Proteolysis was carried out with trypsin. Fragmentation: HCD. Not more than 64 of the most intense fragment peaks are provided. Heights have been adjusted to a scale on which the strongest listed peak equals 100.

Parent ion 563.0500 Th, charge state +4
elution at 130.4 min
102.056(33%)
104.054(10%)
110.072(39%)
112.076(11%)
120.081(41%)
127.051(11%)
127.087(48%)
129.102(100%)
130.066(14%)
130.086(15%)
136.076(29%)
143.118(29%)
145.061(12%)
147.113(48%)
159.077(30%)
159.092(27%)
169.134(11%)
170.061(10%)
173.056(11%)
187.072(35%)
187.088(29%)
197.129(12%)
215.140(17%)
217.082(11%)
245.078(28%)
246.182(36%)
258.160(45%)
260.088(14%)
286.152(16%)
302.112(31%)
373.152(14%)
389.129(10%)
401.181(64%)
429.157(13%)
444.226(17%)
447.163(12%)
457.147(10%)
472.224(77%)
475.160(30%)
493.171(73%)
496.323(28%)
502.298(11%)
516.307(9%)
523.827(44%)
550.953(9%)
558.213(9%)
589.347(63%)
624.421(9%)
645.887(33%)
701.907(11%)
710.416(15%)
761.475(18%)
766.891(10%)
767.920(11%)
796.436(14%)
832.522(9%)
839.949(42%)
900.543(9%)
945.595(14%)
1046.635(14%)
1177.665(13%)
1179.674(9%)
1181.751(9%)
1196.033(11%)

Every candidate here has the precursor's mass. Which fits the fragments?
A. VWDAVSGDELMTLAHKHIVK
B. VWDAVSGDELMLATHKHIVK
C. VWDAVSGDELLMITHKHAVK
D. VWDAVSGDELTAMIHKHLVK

Option A.

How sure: near certain
Fragment matches: immonium E at 102.056, immonium M at 104.054, immonium H at 110.072, int. SG-H2O at 127.051, y1-H2O at 129.102, y1-NH3 at 130.086, int. SG at 145.061, y1 at 147.113, int. DA-CO at 159.077, immonium W at 159.092, int. GD at 173.056, int. DA at 187.072, int. TL-H2O at 197.129, int. TL at 215.140, int. DE-CO at 217.082, int. DE at 245.078, y2 at 246.182, a2 at 258.160, int. SGD at 260.088, b2 at 286.152, int. WD at 302.112, int. WDA at 373.152, int. SGDE at 389.129, b3 at 401.181, a4 at 444.226, b4 at 472.224, y4 at 496.323, int. HKHI at 516.307, y9 2+ at 523.827, y10 2+ at 589.347, y5 at 624.421, y11 2+ at 645.887, y12-NH3 2+ at 701.907, y12 2+ at 710.416, y6 at 761.475, y13 2+ at 767.920, y14 2+ at 796.436, y7 at 832.522, y15 2+ at 839.949, y8 at 945.595, y9 at 1046.635, y10 at 1177.665